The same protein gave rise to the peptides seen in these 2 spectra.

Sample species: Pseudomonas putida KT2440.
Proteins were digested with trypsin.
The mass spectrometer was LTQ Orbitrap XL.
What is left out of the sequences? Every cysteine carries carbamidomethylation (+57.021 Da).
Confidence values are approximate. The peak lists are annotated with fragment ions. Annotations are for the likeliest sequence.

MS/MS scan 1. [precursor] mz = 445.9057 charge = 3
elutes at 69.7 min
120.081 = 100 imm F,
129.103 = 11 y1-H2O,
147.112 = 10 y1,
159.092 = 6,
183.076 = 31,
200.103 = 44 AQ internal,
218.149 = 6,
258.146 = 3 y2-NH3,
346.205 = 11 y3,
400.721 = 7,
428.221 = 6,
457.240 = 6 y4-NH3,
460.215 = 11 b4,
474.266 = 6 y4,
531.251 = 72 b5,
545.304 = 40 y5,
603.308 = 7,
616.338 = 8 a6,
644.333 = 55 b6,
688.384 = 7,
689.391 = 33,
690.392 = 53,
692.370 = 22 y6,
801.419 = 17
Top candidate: SRSEALFAQAQK - 99%

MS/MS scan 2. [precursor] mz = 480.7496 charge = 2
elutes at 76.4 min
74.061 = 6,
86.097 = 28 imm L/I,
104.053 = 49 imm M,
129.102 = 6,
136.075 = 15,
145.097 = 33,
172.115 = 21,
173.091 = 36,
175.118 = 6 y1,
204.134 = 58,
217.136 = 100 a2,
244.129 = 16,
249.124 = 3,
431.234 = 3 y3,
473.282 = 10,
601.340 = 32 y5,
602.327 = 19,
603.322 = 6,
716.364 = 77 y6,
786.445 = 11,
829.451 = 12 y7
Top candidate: MLDGLQQR - 98%

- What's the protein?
  Glutamate-1-semialdehyde 2,1-aminomutase (hemL, Q88DP0).

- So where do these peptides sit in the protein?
  SRSEALFAQAQK (2-13), MLDGLQQR (331-338).

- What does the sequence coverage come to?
  5% (20 of 427 residues).